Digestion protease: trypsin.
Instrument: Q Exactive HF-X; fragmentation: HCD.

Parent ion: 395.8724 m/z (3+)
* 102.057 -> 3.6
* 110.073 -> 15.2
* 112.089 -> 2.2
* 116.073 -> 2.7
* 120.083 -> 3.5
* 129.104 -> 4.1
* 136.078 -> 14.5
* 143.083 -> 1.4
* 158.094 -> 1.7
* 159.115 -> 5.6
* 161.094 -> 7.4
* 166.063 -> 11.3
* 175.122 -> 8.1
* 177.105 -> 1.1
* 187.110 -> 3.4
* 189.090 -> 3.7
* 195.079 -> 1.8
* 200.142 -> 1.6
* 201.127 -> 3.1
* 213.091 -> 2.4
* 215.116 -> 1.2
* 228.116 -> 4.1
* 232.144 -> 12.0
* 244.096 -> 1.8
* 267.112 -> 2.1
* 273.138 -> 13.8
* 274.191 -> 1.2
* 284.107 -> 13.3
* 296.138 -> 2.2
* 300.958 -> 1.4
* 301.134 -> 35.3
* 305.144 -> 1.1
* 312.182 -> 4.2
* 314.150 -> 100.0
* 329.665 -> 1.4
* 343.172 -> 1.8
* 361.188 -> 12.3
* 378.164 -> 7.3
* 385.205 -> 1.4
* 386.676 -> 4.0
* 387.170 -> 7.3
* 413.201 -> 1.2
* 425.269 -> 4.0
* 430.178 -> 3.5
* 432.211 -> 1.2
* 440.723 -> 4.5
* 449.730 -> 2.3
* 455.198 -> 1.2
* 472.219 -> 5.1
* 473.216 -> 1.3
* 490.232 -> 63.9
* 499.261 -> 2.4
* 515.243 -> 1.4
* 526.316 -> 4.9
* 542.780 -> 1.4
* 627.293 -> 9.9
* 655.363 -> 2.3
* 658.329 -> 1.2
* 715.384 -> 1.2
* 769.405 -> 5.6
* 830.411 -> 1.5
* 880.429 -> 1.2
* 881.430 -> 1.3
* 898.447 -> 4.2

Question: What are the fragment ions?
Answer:
175.122,y(1) +R
312.182,y(2) +H
425.269,y(3) +L
526.316,y(4) +T
655.363,y(5) +E
769.405,y(6) +N
385.205,y(6)²⁺
898.447,y(7) +E
449.730,y(7)²⁺
499.261,y(8)²⁺ +V
542.780,y(9)²⁺ +S
189.090,b(2) +TS
158.094,y(1)-NH3
880.429,y(7)-H2O
881.430,y(7)-NH3
440.723,y(7)-H2O²⁺
161.094,a(2)
102.057,Imm-E
110.073,Imm-H
112.089,Imm-R-NH3

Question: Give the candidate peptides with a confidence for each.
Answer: TSVENETLHR
Probability: 0.99